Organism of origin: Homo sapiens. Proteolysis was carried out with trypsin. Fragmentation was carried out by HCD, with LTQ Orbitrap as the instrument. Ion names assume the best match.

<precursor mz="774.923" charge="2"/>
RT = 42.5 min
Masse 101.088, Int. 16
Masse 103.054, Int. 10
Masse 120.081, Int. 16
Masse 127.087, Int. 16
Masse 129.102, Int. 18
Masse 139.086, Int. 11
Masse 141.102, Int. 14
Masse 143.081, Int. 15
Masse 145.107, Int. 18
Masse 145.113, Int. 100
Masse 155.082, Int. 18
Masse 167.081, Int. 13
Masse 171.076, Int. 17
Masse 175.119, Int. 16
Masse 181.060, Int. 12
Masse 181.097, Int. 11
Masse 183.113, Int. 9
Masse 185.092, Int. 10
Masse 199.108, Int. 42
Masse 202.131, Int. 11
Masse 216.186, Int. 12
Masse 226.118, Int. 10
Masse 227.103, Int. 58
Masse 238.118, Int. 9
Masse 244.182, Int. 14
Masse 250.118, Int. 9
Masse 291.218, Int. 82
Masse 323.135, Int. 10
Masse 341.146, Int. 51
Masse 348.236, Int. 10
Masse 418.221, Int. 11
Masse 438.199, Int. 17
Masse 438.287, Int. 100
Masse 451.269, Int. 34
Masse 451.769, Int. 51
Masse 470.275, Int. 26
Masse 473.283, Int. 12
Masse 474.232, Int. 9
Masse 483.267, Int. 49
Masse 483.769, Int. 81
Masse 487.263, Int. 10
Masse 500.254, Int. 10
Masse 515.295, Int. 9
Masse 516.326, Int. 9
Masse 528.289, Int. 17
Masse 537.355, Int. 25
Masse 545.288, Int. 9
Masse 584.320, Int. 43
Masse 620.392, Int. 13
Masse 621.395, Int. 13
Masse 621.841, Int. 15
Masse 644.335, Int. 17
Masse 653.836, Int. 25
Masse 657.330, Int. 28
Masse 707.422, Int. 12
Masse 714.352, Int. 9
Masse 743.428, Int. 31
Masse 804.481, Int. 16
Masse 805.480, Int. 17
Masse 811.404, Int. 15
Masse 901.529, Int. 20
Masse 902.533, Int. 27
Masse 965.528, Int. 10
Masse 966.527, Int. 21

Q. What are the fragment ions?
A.
- y1, 291.218
- y2, 438.287
- y3, 537.355
- y7, 965.528
- y7²⁺, 483.267
- b1, 244.182
- b3, 470.275
- b4, 584.320
- y4-CH4SO, 620.392
- y5-CH4SO, 707.422
- y6-CH4SO, 804.481
- y7-CH4SO, 901.529
- y7-CH4SO²⁺, 451.269
- y10-H2O²⁺, 644.335
- a1, 216.186
- internal PEN-H2O, 323.135
- internal PEN, 341.146
- internal PENP, 438.199
- Imm-F, 120.081

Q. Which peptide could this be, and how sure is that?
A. [iTRAQ4plex]-VPENPPSM[Oxidation]VFK[iTRAQ4plex] 0.99

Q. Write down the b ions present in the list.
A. b1, b3 and b4.

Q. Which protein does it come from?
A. Transgelin (TAGLN, Q01995), residues 79 to 89.

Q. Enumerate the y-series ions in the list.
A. y1, y2, y3 and y7.